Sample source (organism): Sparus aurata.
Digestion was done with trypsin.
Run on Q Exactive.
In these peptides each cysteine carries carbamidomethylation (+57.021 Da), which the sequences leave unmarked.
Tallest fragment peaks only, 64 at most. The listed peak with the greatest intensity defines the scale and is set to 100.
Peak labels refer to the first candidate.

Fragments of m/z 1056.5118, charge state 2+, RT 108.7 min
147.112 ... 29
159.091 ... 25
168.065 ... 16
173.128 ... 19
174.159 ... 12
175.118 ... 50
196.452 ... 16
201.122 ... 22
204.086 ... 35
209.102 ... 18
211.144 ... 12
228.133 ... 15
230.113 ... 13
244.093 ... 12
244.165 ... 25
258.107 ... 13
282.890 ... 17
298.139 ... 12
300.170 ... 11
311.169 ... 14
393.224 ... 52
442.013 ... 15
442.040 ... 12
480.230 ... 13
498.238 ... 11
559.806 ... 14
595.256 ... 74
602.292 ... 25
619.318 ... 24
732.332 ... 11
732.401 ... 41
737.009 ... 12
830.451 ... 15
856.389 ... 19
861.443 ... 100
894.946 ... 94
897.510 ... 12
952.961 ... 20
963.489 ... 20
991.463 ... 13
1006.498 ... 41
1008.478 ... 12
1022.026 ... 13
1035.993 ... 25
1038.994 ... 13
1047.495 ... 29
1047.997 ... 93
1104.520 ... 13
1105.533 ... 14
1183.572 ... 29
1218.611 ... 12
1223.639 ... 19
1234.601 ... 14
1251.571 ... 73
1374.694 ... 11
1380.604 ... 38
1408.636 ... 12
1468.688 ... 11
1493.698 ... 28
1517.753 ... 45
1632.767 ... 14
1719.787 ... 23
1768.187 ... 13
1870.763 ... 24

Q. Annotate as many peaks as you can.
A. 175.12 [y1], 393.22 [y3], 619.32 [y5], 732.40 [y6], 861.44 [y7], 1104.52 [y10], 1517.75 [y15], 1632.77 [y16], 894.95 [y17²⁺], 209.10 [b2], 480.23 [b4], 595.26 [b5], 1008.48 [b10], 1251.57 [b13], 1380.60 [b14], 1493.70 [b15], 1719.79 [b17], 602.29 [y5-NH3], 991.46 [b10-NH3], 1048.00 [parent-NH3²⁺], 211.14 [int(LP)], 244.09 [int(GAD)], 298.14 [int(PEA)], 1105.53 [y10+i]

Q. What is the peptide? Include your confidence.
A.
1. AHDRDGSGVIGADELPEAFR (99%)

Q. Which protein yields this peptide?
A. Calpain small 1a (capns1a, U5YQT2), residues 128 to 147.

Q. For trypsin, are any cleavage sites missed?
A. 1 missed: after R4.